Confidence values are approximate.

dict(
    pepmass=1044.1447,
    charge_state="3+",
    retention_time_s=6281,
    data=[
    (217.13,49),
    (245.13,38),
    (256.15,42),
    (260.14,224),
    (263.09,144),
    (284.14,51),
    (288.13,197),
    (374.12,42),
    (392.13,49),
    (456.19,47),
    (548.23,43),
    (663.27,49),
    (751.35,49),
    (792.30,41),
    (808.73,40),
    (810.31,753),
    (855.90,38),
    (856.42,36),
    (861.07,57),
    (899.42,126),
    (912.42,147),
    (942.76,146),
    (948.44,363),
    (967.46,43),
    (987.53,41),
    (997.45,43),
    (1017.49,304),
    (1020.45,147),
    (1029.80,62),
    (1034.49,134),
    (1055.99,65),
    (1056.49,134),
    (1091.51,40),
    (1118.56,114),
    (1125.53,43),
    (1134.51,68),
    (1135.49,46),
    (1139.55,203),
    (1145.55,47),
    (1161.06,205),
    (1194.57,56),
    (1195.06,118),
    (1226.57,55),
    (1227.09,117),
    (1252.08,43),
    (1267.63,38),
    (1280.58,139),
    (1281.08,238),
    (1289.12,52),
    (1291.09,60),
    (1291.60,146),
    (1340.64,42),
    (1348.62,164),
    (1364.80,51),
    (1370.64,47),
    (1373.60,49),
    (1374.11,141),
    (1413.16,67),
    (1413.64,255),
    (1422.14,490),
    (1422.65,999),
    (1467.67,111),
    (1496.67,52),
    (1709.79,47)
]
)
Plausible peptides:
#1 (+43.01)-PFPWGDGNHTLFHNPHVNPLPTGYEDE [90%]
Modified residues: carbamylation on the N-terminus | Molecular formula: C143H192N38O43 | Monoisotopic mass: 3129.4005 Da | Explained intensity: 59% | Bonds covered: 13 of 26 | Protein's organism: Homo sapiens | Precursor neutral mass: 3129.412 Da | Order not fixed by the main ion series: G7-N14, H16-V17, P19-L20, P21-Y24, D26-E27
Peak labels:
y2 263.09
y3 392.13
y7 810.31
y9 1020.45
y10 1134.51
y12 1370.64
y13 1467.67
y21^2 1194.57
y22^2 1252.08
y23^2 1280.58
y24^2 1373.60
y25^2 1422.14
y26^3 997.45
b2 288.13
b18^2 1055.99
b20^2 1161.06
y3-H2O 374.12
y7-H2O 792.30
y25-H2O^2 1413.16
y25-NH3^2 1413.64
a2 260.14
internal-PWGD 456.19
internal-PTGYE 548.23
internal-PTGYED 663.27
b18^2 iso1 1056.49
y23^2 iso1 1281.08
y25^2 iso1 1422.65

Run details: The sample derives from Homo sapiens. The sample: strain: U2OS; treatment: hydroxyurea; time: 2 h; extract: His10-SUMO-2 conjugate purification (denaturing). The data were collected using HCD fragmentation.